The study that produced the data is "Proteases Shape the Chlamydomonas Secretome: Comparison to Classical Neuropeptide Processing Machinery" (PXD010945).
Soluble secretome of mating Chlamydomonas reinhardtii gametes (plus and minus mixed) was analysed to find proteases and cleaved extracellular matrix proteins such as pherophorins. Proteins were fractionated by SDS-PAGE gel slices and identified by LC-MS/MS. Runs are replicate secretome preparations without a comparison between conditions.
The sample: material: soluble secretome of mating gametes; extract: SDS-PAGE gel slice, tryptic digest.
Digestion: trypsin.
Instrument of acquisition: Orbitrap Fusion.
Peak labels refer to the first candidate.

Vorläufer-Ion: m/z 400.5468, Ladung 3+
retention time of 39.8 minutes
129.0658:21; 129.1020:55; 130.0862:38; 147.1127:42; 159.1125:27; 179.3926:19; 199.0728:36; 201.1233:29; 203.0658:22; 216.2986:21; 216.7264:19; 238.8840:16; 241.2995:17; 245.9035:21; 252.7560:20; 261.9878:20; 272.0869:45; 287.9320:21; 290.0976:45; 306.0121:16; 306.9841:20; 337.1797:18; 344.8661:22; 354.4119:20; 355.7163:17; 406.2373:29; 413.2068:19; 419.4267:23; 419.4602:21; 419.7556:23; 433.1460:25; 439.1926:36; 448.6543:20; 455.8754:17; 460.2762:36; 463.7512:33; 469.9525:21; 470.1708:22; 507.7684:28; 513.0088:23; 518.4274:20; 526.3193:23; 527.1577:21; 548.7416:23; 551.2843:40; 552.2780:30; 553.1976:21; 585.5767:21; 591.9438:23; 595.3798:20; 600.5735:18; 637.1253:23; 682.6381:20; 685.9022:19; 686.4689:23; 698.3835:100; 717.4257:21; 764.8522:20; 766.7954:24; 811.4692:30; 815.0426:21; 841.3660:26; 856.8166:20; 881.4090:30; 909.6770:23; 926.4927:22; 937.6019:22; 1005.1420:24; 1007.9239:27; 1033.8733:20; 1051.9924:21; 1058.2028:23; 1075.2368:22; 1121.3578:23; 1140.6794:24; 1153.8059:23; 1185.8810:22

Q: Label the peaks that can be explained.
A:
m/z 147.11: y(1)
m/z 460.28: y(4)
m/z 698.38: y(6)
m/z 811.47: y(7)
m/z 406.24: y(7)++
m/z 926.49: y(8)
m/z 463.75: y(8)++
m/z 129.10: y(1)-H2O
m/z 130.09: y(1)-NH3
m/z 159.11: a(2)

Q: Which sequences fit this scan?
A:
1) VSSDITHAEIK (almost certain, 99%)